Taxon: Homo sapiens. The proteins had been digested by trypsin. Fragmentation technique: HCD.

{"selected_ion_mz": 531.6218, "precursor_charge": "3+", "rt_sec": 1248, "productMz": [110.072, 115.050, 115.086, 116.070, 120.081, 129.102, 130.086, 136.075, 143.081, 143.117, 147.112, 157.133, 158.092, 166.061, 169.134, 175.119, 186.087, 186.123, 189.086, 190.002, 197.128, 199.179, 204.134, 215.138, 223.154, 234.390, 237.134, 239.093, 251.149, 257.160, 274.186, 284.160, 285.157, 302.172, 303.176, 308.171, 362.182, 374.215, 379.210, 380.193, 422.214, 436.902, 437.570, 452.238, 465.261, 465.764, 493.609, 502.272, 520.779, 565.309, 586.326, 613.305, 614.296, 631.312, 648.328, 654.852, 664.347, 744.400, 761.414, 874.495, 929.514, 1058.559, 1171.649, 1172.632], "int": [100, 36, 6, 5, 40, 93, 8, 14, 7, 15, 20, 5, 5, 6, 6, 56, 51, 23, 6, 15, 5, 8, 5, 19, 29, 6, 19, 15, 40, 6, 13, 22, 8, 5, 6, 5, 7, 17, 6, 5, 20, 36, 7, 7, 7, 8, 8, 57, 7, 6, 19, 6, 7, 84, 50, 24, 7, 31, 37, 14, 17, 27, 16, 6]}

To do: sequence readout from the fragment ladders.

Precursor record: m/z 531.6218 | charge 3+ | neutral mass 1591.844 Da.

y series, read from the C-terminus, starting from water plus a proton (19.018):
y1 175.119: +156.101 = R
y2 303.176: +128.057 = Q
y3 374.215: +71.039 = A
y4 502.272: +128.057 = Q
y5 631.312: +129.040 = E
y6 744.400: +113.088 = L/I
y8 929.514: +185.114 = a gap that could be G + K
y9 1058.559: +129.045 = E
y10 1171.649: +113.090 = L/I
From the final y ion to the full peptide (MH+): 421.20 = a gap that this step does not resolve

b series from the N-terminal end, starting value H+ (1.007):
b? 115.050: +114.043 = maybe N, or G + G
b? 186.087: +71.037 = A
b? 285.157: +99.070 = V
b? 422.214: +137.057 = H
b? 664.347: +242.133 = a gap that could be E + L/I, or K + N

Partial sequence: (114.043 Da)AVHLE(185.114 Da)LEQAQR. L is written for L/I.

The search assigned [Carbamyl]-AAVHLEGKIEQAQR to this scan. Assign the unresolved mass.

114.043: [Carbamyl]-A, 114.043 by calculation
185.114: GK, 185.116 by calculation
The whole peptide comes to 1591.843 Da, against 1591.844 measured.

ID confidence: 99%
Explained peaks: 110.072: imm H | 631.312: y5 | 502.272: y4 | 175.119: y1 | 186.087: b2 | 251.149: internal HL | 115.050: b1 | 436.902: y11+++ | 744.400: y6 | 223.154: internal HL-CO | 1058.559: y9 | 654.852: y11++ | 186.123: internal GK | 422.214: b4 | 586.326: y10++ | 237.134: internal VH | 374.215: y3 | 929.514: y8 | 1171.649: y10 | 493.609: y13+++ | 465.764: y8++ M+1 | 285.157: b3 | 362.182: internal HLE-H2O | 520.779: y9-H2O++ | 465.261: y8++ | 614.296: y5-NH3 | 664.347: b6 | 257.160: a3 | 613.305: y5-H2O | 303.176: y2 | 158.092: a2 | 380.193: internal HLE | 308.171: internal AVH